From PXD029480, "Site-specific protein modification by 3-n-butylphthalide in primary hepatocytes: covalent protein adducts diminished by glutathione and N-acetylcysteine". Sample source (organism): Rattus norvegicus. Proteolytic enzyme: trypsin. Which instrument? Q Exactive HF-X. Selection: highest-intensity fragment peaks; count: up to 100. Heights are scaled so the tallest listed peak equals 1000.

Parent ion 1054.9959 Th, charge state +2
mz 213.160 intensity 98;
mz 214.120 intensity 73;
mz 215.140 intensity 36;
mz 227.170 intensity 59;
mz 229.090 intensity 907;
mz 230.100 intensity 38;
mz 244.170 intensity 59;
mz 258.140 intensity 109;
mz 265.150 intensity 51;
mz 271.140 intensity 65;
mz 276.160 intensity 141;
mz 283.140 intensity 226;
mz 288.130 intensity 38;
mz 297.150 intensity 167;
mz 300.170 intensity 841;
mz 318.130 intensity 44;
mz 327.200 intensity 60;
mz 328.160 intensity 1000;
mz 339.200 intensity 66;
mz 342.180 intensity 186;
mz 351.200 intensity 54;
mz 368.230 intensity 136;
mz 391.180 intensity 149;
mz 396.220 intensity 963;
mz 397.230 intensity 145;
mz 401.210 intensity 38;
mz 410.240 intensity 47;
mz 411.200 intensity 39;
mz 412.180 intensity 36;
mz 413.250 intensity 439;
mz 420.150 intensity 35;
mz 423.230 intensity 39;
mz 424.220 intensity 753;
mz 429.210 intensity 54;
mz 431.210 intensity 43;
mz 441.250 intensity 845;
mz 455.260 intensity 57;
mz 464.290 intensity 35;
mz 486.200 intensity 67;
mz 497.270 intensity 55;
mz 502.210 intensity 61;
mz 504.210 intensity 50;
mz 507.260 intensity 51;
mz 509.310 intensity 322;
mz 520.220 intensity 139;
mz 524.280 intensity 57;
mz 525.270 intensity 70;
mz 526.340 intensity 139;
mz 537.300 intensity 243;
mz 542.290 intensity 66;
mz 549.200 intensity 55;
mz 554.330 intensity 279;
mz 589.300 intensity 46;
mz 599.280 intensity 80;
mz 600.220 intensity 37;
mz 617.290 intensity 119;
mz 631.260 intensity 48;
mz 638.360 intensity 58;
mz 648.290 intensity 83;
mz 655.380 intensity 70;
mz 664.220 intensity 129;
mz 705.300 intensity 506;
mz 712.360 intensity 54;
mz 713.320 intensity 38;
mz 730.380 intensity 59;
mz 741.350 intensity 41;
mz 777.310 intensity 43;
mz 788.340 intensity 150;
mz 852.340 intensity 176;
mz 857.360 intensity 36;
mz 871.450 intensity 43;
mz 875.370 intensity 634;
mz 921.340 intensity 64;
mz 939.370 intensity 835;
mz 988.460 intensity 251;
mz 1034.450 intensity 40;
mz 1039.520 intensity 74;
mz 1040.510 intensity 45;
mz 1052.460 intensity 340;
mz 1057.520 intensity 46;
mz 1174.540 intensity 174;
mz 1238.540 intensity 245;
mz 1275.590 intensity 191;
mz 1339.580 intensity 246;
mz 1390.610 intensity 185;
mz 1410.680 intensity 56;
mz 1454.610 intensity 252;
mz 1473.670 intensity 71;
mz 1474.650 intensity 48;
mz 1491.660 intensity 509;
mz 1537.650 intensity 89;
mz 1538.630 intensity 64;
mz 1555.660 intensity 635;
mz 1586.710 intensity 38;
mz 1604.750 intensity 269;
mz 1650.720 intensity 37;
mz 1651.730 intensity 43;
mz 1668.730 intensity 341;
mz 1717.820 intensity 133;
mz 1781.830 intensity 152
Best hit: GGNVLITDTWISM(ox)GQEDEK
Assignment confidence: 99%
Runners-up: n/a
Elemental formula: C89H141N23O34S | Theoretical neutral mass: 2107.9732 Da | Precursor mass error: +1.9 ppm | Backbone bonds with an ion: 15 of 18 | Measured neutral mass: 2107.977 Da
Annotation: 213.16 is internal VL; 214.12 is internal NV; 215.14 is internal IT; 229.09 is b3; 258.14 is y2-H2O; 271.14 is internal GNV; 276.16 is y2; 300.17 is internal WI; 318.13 is internal TDT; 327.20 is internal NVL; 328.16 is b4; 391.18 is y3; 413.25 is a5; 423.23 is b5-H2O; 424.22 is b5-NH3; 431.21 is internal ITDT; 441.25 is b5; 502.21 is y4-H2O; 504.21 is internal TDTW; 520.22 is y4; 537.30 is b6-NH3; 554.33 is b6; 631.26 is y5-NH3; 638.36 is b7-NH3; 648.29 is y5; 655.38 is b7; 705.30 is y6; 788.34 is y7-CH4SO; 852.34 is y7; 871.45 is b9; 875.37 is y8-CH4SO; 939.37 is y8; 988.46 is y9-CH4SO; 1034.45 is y9-H2O; 1039.52 is b10-H2O; 1040.51 is b10-NH3; 1052.46 is y9; 1057.52 is b10; 1174.54 is y10-CH4SO; 1238.54 is y10; 1275.59 is y11-CH4SO; 1339.58 is y11; 1390.61 is y12-CH4SO; 1454.61 is y12; 1491.66 is y13-CH4SO; 1537.65 is y13-H2O; 1538.63 is y13-NH3; 1555.66 is y13; 1604.75 is y14-CH4SO; 1650.72 is y14-H2O; 1651.73 is y14-NH3; 1668.73 is y14; 1717.82 is y15-CH4SO; 1781.83 is y15